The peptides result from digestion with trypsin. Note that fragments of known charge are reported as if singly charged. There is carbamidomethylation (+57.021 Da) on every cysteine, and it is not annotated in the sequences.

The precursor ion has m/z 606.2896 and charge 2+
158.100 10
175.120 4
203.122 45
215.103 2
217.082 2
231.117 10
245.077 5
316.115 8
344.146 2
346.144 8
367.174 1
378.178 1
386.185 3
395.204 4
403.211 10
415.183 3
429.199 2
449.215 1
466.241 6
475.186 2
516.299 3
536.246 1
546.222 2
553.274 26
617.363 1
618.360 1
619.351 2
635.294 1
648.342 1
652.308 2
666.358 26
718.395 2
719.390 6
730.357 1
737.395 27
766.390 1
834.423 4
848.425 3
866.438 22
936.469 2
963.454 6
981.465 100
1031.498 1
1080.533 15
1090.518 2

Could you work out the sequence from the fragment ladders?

The 2+ precursor at m/z 606.2896 corresponds to a neutral mass of 1210.565 Da.

y ions read from the C-terminal end; the starting point is water plus a proton (19.018):
y1 175.120: +156.102 = R
y3 395.204: +220.084 = a gap that fits G + Y (order open)
y4 466.241: +71.037 = A
y5 553.274: +87.033 = S
y6 666.358: +113.084 = L/I
y7 737.395: +71.037 = A
y8 866.438: +129.043 = E
y9 981.465: +115.027 = D
y10 1080.533: +99.068 = V
Remainder from the last y ion to MH+: 131.04 = M

The b series is read from the N-terminus and starts from a proton (1.007):
b2 231.117: +230.110 = a gap that fits E + T, or M + V (order open)
b3 346.144: +115.027 = D
b4 475.186: +129.042 = E
b5 546.222: +71.036 = A

Together the steps give MVDEALSA[220.084 Da]R, with each open stretch written as its mass. L stands for leucine or isoleucine, which have the same mass.

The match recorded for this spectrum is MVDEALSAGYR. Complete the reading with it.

220.084 Da is GY, whose residues add up to 220.085.
Calculated mass 1210.565 Da; observed 1210.565 Da.

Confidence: almost certain, 99%
Fragment annotation: y1 at 175.120, a2 at 203.122, VD internal at 215.103, DE-CO internal at 217.082, b2 at 231.117, DE internal at 245.077, DEA internal at 316.115, VDE internal at 344.146, b3 at 346.144, y3-NH3 at 378.178, y3 at 395.204, VDEA internal at 415.183, DEAL internal at 429.199, y4-NH3 at 449.215, y4 at 466.241, b4 at 475.186, y5-NH3 at 536.246, b5 at 546.222, y5 at 553.274, y6-H2O at 648.342, y6 at 666.358, y7-H2O at 719.390, y7 at 737.395, y8-H2O at 848.425, y8 at 866.438, y9-H2O at 963.454, y9 at 981.465, y10 at 1080.533